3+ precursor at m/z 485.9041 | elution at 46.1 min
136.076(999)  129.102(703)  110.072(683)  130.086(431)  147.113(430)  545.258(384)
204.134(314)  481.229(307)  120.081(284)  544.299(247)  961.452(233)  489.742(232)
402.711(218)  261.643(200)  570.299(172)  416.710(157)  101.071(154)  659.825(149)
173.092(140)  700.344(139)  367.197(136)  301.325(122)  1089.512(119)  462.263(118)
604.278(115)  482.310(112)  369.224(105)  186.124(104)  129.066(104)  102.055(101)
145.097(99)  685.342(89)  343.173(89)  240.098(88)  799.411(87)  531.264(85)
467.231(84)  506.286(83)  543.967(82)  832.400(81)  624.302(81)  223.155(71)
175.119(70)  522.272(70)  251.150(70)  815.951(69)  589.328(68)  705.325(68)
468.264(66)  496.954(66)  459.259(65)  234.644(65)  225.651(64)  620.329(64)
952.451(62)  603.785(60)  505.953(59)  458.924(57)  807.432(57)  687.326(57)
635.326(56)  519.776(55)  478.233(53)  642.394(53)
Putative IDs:
1) HLRDYFEQYGK: 99%
Mods: none
Theoretical neutral mass: 1454.6943 Da
Error: -2.6 ppm
Bonds covered: 9 of 10
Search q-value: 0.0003
Peptide ends: one end was not made by the enzyme
Residues whose order the peaks leave open: R3-D4
Fragment assignments:
136.076(999)[imm(Y)]  129.102(703)[y1-H2O]  110.072(683)[imm(H)]  130.086(431)[y1-NH3]  147.113(430)[y1]  545.258(384)[b8++]
204.134(314)[y2]  481.229(307)[b7++]  120.081(284)[imm(F)]  544.299(247)[none]  961.452(233)[b7]  489.742(232)[none]
402.711(218)[none]  261.643(200)[b4++]  570.299(172)[none]  416.710(157)[b6++]  101.071(154)[imm(Q)]  659.825(149)[y10++]
173.092(140)[none]  700.344(139)[none]  367.197(136)[y3]  301.325(122)[none]  1089.512(119)[b8]  462.263(118)[none]
604.278(115)[none]  482.310(112)[none]  369.224(105)[none]  186.124(104)[y2-H2O]  129.066(104)[none]  102.055(101)[imm(E)]
145.097(99)[none]  685.342(89)[b5]  343.173(89)[b5++]  240.098(88)[none]  799.411(87)[none]  531.264(85)[none]
467.231(84)[none]  506.286(83)[none]  543.967(82)[none]  832.400(81)[none]  624.302(81)[y5]  223.155(71)[a2]
175.119(70)[none]  522.272(70)[none]  251.150(70)[b2]  815.951(69)[none]  589.328(68)[none]  705.325(68)[none]
468.264(66)[none]  496.954(66)[none]  459.259(65)[none]  234.644(65)[none]  225.651(64)[none]  620.329(64)[none]
952.451(62)[none]  603.785(60)[none]  505.953(59)[none]  458.924(57)[none]  807.432(57)[none]  687.326(57)[none]
635.326(56)[none]  519.776(55)[none]  478.233(53)[y4-NH3]  642.394(53)[none]

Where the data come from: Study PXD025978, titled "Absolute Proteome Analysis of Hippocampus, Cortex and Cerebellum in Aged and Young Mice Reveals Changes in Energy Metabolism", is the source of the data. Material from Mus musculus was analysed. Brain regions lysed in SDS; MED FASP digestion with LysC then trypsin without cysteine alkylation; LC-MS/MS on Q Exactive HF; MaxQuant analysis with total protein approach quantification. Conditions of this sample: strain: C57BL/10J; extract: SDS lysate, MED FASP LysC and trypsin digest. Digestion enzyme: trypsin. Acquisition: HCD on Q Exactive HF.